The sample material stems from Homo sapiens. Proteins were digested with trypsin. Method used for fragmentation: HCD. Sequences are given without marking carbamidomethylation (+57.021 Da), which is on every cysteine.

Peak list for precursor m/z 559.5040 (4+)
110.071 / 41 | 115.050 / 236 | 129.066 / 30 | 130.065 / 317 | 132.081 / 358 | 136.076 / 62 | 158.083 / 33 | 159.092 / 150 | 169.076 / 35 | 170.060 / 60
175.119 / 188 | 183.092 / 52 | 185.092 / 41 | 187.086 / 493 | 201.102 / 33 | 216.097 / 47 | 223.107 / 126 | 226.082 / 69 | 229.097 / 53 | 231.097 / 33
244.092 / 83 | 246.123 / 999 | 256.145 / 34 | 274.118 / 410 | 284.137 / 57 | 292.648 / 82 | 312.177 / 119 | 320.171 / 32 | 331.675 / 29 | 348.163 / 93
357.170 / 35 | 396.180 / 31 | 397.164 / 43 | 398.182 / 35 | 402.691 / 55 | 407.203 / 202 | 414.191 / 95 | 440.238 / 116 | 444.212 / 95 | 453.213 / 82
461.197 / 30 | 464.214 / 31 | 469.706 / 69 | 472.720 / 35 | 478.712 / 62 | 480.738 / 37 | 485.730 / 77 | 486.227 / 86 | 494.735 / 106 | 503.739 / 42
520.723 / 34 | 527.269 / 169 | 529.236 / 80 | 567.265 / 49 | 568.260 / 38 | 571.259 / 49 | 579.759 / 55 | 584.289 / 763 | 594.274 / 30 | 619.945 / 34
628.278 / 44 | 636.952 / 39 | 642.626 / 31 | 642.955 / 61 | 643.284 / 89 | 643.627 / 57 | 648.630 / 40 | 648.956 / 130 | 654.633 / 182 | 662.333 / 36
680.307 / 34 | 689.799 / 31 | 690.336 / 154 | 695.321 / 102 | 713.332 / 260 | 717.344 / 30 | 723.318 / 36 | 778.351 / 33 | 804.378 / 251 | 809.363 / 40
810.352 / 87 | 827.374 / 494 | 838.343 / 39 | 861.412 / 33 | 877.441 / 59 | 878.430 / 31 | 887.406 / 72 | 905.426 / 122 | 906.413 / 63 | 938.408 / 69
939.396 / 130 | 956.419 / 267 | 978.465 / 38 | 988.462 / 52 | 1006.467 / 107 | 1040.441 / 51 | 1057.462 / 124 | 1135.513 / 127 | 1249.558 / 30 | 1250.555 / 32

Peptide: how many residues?
Residue count: 18.

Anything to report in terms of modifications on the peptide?
Negative.

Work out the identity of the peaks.
a2 246.123, y5 584.289, y7 827.374, b2 274.118, y8 956.419, y6 713.332, int(SYR) 407.203, y1 175.119, y16+++ 654.633, y4 527.269, imm W 159.092, y8-NH3 939.396, y9 1057.462, y2 312.177, y3 440.238, y6-H2O 695.321, y7++ 414.191, y6-H2O++ 348.163, y7-NH3 810.352, int(EN) 244.092, y5++ 292.648, y9++ 529.236, int(EN-H2O) 226.082, y8-H2O 938.408, y8-H2O++ 469.706, y8++ 478.712, imm Y 136.076, y5-NH3++ 284.137, y10++ 579.759, y9-NH3 1040.441, y5-NH3 567.265, int(NT) 216.097, imm H 110.071, y7-H2O 809.363, int(PWN) 398.182, y6++ 357.170, y9-NH3++ 520.723, y13++ 778.351, int(TE) 231.097, int(YR) 320.171

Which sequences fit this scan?
SWSYRPWNTTENEGSQHR
Probability: 0.99
Could also be: -